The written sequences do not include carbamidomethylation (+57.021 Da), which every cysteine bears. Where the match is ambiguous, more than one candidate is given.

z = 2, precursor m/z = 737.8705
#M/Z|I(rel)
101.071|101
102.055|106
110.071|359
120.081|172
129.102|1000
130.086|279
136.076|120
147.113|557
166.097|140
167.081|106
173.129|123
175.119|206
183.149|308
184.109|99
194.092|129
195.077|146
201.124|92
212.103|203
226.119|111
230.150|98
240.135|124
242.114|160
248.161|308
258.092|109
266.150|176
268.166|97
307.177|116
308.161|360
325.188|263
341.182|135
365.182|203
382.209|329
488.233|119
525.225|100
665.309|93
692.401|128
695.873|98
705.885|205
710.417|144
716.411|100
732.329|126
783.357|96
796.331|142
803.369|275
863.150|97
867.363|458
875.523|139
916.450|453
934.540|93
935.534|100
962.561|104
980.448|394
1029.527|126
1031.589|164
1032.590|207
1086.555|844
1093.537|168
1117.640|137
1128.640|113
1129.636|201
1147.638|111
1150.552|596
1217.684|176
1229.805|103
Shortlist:
* NPIGIIAEM[Oxidation]NGSSR (confidence 99%)
Mods: oxidation on M9 | Elemental formula: C60H103N19O22S | Calculated mass: 1473.7246 Da | Mass error: +1.3 ppm | Share of listed intensity explained: 44% | Precursor neutral mass: 1473.726 Da | Residues the ladder does not order: N1-P2, E8-S13
Ion assignments:
- 1086.56: y11-CH4SO
- 1150.55: y11
- 867.36: y8
- 916.45: y9-CH4SO
- 980.45: y9
- 308.16: b3-NH3
- 382.21: b4
- 803.37: y8-CH4SO
- 325.19: b3
- 175.12: y1
- 365.18: b4-NH3
- 212.10: b2
- 1093.54: y10
- 195.08: b2-NH3
- 796.33: y7
- 194.09: b2-H2O
- 732.33: y7-CH4SO
- 1029.53: y10-CH4SO
- 307.18: b3-H2O
- 102.06: immonium E
- 184.11: a2
- 268.17: internal PIG

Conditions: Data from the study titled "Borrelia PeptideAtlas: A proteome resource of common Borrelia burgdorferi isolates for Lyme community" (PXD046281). Species: Borreliella burgdorferi. Sample details: run type: fraction series; strain: B31-5A4; extract: total proteome, high pH reversed-phase fractionation; fraction: fraction 1.